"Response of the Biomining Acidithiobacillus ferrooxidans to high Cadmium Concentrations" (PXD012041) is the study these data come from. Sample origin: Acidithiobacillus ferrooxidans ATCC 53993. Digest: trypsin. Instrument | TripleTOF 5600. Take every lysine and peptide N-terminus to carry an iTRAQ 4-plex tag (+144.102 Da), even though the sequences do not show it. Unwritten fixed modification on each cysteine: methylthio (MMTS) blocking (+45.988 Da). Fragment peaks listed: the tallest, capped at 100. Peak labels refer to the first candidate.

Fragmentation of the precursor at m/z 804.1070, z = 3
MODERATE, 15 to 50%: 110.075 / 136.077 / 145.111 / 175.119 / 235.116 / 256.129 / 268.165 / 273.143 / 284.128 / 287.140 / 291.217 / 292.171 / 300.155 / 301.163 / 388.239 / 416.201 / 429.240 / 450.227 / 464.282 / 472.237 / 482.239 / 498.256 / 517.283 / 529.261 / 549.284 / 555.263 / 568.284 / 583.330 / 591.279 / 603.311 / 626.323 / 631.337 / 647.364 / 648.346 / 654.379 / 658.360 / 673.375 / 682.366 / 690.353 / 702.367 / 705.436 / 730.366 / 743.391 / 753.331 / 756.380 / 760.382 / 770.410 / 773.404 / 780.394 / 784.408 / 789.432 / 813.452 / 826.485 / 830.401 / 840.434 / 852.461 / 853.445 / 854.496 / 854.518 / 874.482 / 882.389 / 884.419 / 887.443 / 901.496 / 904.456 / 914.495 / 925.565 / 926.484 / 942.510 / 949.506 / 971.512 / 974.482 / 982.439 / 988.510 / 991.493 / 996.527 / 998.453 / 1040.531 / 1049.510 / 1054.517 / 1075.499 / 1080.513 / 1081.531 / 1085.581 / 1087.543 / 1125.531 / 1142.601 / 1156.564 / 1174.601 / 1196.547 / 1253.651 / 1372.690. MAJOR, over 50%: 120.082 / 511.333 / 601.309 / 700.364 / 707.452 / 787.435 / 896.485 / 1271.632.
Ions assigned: 175.119 y1 +R, 787.435 y7, 874.482 y8 +S, 988.510 y9 +N, 1174.601 y10 +W, 1271.632 y11 +P, 1372.690 y12 +T, 743.391 y13²⁺ +I, 852.461 y15²⁺ +FA, 511.333 b4, 707.452 b6 +PV, 854.518 b7 +F, 925.565 b8 +A, 673.375 y6-NH3, 770.410 y7-NH3, 429.240 y8-NH3²⁺, 971.512 y9-NH3, 1156.564 y10-H2O, 1253.651 y11-H2O, 268.165 internal-PIG, 464.282 internal-PIGPV, 120.082 Imm-F
Possible peptides:
1) VPIGPVFAITPWNSPVSMVVR (prob. 0.99)
Precursor mass error: -15.5 ppm
Backbone bonds with an ion: 11 of 20
Source protein: NAD-dependent succinate-semialdehyde dehydrogenase (DN052_00685, A0A2W1K4L4)
Residues: 138-158